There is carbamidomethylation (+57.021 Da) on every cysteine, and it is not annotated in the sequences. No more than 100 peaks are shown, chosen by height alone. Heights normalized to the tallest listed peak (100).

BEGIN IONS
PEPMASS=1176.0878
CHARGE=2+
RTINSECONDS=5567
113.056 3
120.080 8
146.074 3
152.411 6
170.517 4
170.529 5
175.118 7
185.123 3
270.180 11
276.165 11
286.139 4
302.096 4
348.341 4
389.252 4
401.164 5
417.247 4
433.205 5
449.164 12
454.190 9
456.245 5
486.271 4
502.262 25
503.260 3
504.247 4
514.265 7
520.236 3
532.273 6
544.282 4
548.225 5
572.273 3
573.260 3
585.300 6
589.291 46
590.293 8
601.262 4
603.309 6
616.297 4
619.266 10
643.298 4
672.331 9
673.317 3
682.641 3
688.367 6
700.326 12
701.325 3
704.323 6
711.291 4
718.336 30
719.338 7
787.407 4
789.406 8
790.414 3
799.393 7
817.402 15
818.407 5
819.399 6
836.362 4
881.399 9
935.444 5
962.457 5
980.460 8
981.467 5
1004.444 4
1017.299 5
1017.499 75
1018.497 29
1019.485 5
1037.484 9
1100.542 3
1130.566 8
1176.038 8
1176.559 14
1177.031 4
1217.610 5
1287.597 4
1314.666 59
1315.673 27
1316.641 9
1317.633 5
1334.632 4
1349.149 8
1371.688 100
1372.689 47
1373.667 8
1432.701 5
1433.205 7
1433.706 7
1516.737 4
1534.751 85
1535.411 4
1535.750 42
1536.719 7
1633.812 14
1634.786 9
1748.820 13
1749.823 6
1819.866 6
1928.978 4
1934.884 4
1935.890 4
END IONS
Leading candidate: VGIFDADVYGPSLPTMVSPETR
Posterior probability: 0.99
Monoisotopic mass: 2350.1515 Da
Matched intensity: 79%
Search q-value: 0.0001
Order not shown by the fragments: V1-I3, P14-T15, P19-E20
Identified fragments:
120.080  imm. F
175.118  y1
270.180  b3
276.165  y2
286.139  ADV internal
302.096  DAD internal
389.252  a4
401.164  DADV internal
417.247  b4
433.205  GIFD internal
449.164  FDAD internal
502.262  y4
503.260  y4 isotope
514.265  b5-H2O
532.273  b5
572.273  y5-NH3
585.300  b6-H2O
589.291  y5
590.293  y5 isotope
603.309  b6
688.367  y6
700.326  b7-H2O
701.325  b7-H2O isotope
718.336  b7
719.338  b7 isotope
789.406  a8
790.414  a8 isotope
799.393  b8-H2O
817.402  b8
818.407  b8 isotope
819.399  y7
962.457  b9-H2O
980.460  b9
981.467  b9 isotope
1017.499  y9
1018.497  y9 isotope
1019.485  b10-H2O
1037.484  b10
1130.566  y10
1217.610  y11
1314.666  y12
1315.673  y12 isotope
1316.641  b13-H2O
1317.633  b13-H2O isotope
1371.688  y13
1372.689  y13 isotope
1516.737  y14-H2O
1534.751  y14
1535.750  y14 isotope
1633.812  y15
1748.820  y16
1749.823  y16 isotope
1819.866  y17
1934.884  y18
1935.890  y18 isotope

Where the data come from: The sample was obtained from Marchantia polymorpha. The sample: run type: fraction series; material: thallus with rhizoids; pooled conditions: Tak-1, Tak-2, Mpfer-1, Mpmri-1; extract: strong cation exchange fractionation; fraction: SCX fraction 6. Cleavage enzyme: trypsin. Spectra were acquired by HCD fragmentation; the instrument was Q Exactive Plus.